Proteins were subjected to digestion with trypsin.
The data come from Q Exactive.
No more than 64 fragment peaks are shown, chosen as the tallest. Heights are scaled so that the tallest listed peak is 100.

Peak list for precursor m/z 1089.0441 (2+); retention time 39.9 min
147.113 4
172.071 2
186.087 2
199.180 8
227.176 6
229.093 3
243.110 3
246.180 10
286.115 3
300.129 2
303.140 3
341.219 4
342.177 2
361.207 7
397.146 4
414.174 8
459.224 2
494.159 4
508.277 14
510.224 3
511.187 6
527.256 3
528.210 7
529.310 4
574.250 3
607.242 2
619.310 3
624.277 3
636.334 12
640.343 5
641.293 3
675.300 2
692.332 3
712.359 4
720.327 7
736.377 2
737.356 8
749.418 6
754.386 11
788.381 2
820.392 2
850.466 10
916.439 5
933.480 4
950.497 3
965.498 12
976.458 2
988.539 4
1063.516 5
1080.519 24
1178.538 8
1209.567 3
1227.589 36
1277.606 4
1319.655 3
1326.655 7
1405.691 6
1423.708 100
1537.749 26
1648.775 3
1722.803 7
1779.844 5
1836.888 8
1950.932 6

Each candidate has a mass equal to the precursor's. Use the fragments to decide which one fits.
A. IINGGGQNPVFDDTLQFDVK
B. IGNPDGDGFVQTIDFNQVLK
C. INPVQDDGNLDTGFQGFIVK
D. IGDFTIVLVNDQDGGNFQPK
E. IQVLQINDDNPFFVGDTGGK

Answer: A (IINGGGQNPVFDDTLQFDVK). Number of matched b and y ions: 22 for A, 1 for B, 2 for C, 1 for D and 3 for E.

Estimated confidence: very high, 99%
Explained peaks: 147.113 y1 | 246.180 y2 | 361.207 y3 | 508.277 y4 | 636.334 y5 | 749.418 y6 | 850.466 y7 | 965.498 y8 | 1080.519 y9 | 1227.589 y10 | 1326.655 y11 | 1423.708 y12 | 712.359 y12++ | 1537.749 y13 | 1779.844 y16 | 1836.888 y17 | 1950.932 y18 | 227.176 b2 | 341.219 b3 | 640.343 b7 | 754.386 b8 | 950.497 b10 | 619.310 y5-NH3 | 1209.567 y10-H2O | 1405.691 y12-H2O | 1648.775 y14-NH3 | 736.377 b8-H2O | 737.356 b8-NH3 | 933.480 b10-NH3 | 199.180 a2 | 172.071 internal-NG | 186.087 internal-GQ | 229.093 internal-NGG | 243.110 internal-QN | 286.115 internal-NGGG | 300.129 internal-GQN | 342.177 internal-INGG | 459.224 internal-PVFD | 574.250 internal-PVFDD | 675.300 internal-PVFDDT